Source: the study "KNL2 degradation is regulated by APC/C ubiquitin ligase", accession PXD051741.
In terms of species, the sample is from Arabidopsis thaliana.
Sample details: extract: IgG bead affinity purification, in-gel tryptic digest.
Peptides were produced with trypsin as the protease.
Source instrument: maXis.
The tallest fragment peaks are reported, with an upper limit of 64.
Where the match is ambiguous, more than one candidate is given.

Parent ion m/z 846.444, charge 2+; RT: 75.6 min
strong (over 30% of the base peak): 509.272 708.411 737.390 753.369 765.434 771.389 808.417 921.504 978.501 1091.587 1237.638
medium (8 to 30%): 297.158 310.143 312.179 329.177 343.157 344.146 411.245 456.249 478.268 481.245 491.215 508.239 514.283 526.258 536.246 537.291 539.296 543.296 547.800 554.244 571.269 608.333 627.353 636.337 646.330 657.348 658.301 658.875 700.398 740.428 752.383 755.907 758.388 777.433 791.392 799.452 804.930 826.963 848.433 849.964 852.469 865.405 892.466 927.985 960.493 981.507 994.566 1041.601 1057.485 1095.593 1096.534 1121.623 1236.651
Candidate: NLDLDSIIAEVKAQY
Match confidence: 99%
Competing matches: none in contention
PTMs: none | Molecular formula: C75H122N18O26 | Bond coverage: 11 of 14 | Observed mass: 1690.873 Da | Cleavage: one end was not made by the enzyme
Annotated peaks:
310.143 y_2
509.272 y_4
608.333 y_5
737.390 y_6
808.417 y_7
921.504 y_8
1121.623 y_10
1236.651 y_11
343.157 b_3
456.249 b_4
571.269 b_5
658.301 b_6
771.389 b_7
755.907 b_14 2+
791.392 y_7-NH3
554.244 b_5-NH3
753.369 b_7-H2O
344.146 DLD internal